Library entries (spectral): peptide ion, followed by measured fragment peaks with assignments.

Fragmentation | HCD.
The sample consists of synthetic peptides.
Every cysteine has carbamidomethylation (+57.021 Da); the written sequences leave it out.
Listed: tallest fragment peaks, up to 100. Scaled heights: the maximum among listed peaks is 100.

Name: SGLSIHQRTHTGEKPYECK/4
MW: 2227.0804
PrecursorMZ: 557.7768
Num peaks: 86
102.055 7 imm E
106.695 3
110.071 47 imm H
115.085 7
117.065 11 a2
118.389 3
120.081 20
129.102 100 y1-H2O
130.086 26 y1-NH3
133.043 11 imm C(cam)
136.075 16 imm Y
140.425 3
141.102 11
143.118 12
145.060 9 b2
147.076 8
147.112 23 y1
159.077 4
166.061 9
171.112 9
173.128 27
175.119 11
186.124 11
201.123 9
207.110 6
226.120 7
233.129 19
238.593 6
239.115 7
240.134 22 b3-H2O
255.619 6
258.145 20 b3
261.124 10
290.080 8
299.652 6
300.693 6
307.142 42 y2
315.168 8 int(GEK)
327.167 12 b4-H2O
348.654 20 y5^2
390.164 8 int(PYE)
403.177 6
416.727 8
418.174 16 y3-H2O
426.742 16
436.181 9 y3
457.252 8
465.254 7
493.747 9
503.261 9
512.241 7
538.274 14
545.936 7
567.294 8
585.608 11
590.950 16 y14^3
599.250 16 y4
612.208 7
620.308 7
629.304 9
629.832 10
638.335 8 b12^2
657.651 12 y16^3
657.991 16 y16^3 13C
678.326 7
687.055 7
689.344 9
696.298 35 y5
711.866 7
714.369 8 y18^3
770.388 8
817.893 8
824.402 7 y6
844.361 6
851.024 6
876.906 8 y14-H2O^2
885.383 8
885.918 7 y14^2
886.425 10 y14^2 13C
938.463 7
1126.687 7
1226.484 8
1324.643 7
1436.803 6
1525.967 7
1975.922 8
Confidence: secure